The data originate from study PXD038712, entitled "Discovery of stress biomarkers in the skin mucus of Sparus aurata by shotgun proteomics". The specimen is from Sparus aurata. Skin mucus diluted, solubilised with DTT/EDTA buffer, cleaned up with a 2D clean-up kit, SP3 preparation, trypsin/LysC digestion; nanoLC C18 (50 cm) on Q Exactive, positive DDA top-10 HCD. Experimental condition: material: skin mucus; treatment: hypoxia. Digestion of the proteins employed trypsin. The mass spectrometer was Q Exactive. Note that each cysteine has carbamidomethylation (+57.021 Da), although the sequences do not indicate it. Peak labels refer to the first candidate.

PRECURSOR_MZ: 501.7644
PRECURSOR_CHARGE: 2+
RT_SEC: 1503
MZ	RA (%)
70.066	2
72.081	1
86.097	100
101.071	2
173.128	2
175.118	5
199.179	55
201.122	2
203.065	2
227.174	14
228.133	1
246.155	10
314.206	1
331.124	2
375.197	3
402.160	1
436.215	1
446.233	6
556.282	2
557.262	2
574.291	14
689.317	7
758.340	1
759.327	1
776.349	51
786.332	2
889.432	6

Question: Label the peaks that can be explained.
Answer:
175.118 → y1
246.155 → y2
375.197 → y3
446.233 → y4
574.291 → y5
689.317 → y6
776.349 → y7
889.432 → y8
227.174 → b2
314.206 → b3
556.282 → y5-18
557.262 → y5-17
758.340 → y7-18
759.327 → y7-17
436.215 → y8-18(2+)
199.179 → a2
173.128 → internal-LS-28
201.122 → internal-LS
203.065 → internal-SD
331.124 → internal-SDQ
402.160 → internal-SDQA
86.097 → imm(L/I)
101.071 → imm(Q)

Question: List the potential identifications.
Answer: LLSDQAEAR
Match confidence: 0.99

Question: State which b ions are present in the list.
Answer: b2 and b3.

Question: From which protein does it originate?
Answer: Ribosomal protein L19 (RPL19, A0A671W369), residues 154 to 162.